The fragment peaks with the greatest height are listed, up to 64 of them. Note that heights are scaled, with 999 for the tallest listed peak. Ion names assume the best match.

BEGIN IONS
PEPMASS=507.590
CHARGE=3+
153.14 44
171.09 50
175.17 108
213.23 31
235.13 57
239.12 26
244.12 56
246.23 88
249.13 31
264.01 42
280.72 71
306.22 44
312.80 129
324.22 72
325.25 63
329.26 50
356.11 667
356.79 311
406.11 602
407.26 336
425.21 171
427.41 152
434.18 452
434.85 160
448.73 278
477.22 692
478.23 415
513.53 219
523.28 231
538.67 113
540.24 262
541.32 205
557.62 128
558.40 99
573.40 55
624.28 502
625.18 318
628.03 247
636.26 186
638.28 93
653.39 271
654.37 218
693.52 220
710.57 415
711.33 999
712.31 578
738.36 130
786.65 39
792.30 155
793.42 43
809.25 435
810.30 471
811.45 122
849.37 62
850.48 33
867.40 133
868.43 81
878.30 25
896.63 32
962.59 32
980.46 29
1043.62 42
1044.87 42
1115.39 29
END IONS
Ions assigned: 153.14 b2-H2O, 171.09 b2, 175.17 y1, 239.12 y4^2, 246.23 y2, 312.80 y5^2, 356.11 b8^2 or y6^2, 406.11 y3, 425.21 y8-H2O^2, 434.18 y8^2, 477.22 y4, 624.28 y5, 638.28 b13^2, 711.33 y6 or b8, 792.30 y7-H2O, 810.30 y7, 811.45 y7 13C, 849.37 y8-H2O, 850.48 y8-H2O 13C, 867.40 y8, 868.43 y8 13C, 980.46 y9
Assignment: LGAN[Deamidated]AILGVSM[Oxidation]AC[Carbamidomethyl]AR
Confidence in the match: 50%
Also possible: LGANAILGVSM[Oxidation]AC[Carbamidomethyl]AR via the M+1 peak (prob. 5%); something else (prob. 45%)
Observed mass: 1519.748 Da

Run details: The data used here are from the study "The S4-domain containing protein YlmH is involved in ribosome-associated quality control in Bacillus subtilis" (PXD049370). The specimen is from Bacillus subtilis subsp. subtilis str. 168. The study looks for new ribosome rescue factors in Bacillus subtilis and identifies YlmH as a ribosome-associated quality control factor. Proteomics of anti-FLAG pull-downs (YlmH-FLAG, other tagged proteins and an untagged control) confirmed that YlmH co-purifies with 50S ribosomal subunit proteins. Experimental condition: strain: 168; material: cells; medium: LB; extract: anti-FLAG affinity pull-down, in-gel tryptic digest. Proteins were proteolysed with trypsin. Instrument | Q Exactive Plus. The fragment scans are low resolution (about ±0.5 m/z).